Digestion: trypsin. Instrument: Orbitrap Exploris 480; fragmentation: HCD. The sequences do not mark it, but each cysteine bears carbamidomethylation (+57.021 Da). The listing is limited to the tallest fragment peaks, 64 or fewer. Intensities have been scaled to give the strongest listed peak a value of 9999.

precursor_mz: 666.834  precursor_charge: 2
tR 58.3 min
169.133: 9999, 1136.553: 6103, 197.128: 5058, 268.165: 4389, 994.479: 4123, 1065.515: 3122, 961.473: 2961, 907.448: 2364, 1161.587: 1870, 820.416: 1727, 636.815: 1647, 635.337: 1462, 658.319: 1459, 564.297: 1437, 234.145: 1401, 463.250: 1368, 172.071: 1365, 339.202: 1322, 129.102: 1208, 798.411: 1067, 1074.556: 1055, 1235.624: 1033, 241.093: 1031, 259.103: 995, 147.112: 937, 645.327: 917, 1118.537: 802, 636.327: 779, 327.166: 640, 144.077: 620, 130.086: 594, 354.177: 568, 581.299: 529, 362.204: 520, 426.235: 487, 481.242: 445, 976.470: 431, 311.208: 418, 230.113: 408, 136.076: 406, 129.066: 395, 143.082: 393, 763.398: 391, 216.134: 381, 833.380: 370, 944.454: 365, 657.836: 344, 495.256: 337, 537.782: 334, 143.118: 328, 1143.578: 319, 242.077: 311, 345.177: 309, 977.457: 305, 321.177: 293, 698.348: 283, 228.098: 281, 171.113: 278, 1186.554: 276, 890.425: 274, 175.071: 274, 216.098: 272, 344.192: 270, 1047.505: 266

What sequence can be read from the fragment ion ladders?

Neutral precursor mass: 1331.653 Da, from m/z 666.834 at charge 2+.

y series (read from the C-terminus; start 19.018, water plus a proton):
y1 147.112: +128.094 = K
y2 234.145: +87.033 = S
y3 362.204: +128.059 = Q
y4 463.250: +101.046 = T
y5 564.297: +101.047 = T
y6 635.337: +71.040 = A
y7 763.398: +128.061 = Q
y8 820.416: +57.018 = G
y9 907.448: +87.032 = S
y10 994.479: +87.031 = S
y11 1065.515: +71.036 = A
y12 1136.553: +71.038 = A
y13 1235.624: +99.071 = V
Remainder from the last y ion to MH+: 97.04 = P

b ladder, starting at 1.007 for a proton, read from the N-terminus:
b2 197.128: +196.121 = maybe P + V; order not shown
b3 268.165: +71.037 = A
b4 339.202: +71.037 = A
b5 426.235: +87.033 = S
b(n) 698.348: +272.113 = a gap, not read here

The matched peptide is PVAASSGQATTQSK, calculated mass 1331.668 Da.

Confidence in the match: 90%
Assigned peaks: {"129.102": "y(1)-H2O", "130.086": "y(1)-NH3", "143.082": "int AA", "143.118": "int VA-CO", "147.112": "y(1)", "169.133": "a(2)", "171.113": "int VA", "175.071": "int SS", "197.128": "b(2)", "216.098": "int QS", "216.134": "y(2)-H2O", "230.113": "int TQ", "234.145": "y(2)", "268.165": "b(3)", "311.208": "a(4)", "339.202": "b(4)", "344.192": "y(3)-H2O", "345.177": "y(3)-NH3", "362.204": "y(3)", "426.235": "b(5)", "463.250": "y(4)", "495.256": "b(6)-H2O", "564.297": "y(5)", "635.337": "y(6)", "657.836": "parent-H2O++", "698.348": "b(8)", "763.398": "y(7)", "820.416": "y(8)", "890.425": "y(9)-NH3", "907.448": "y(9)", "976.470": "y(10)-H2O", "977.457": "y(10)-NH3", "994.479": "y(10)", "1047.505": "y(11)-H2O", "1065.515": "y(11)", "1118.537": "y(12)-H2O", "1136.553": "y(12)", "1235.624": "y(13)"}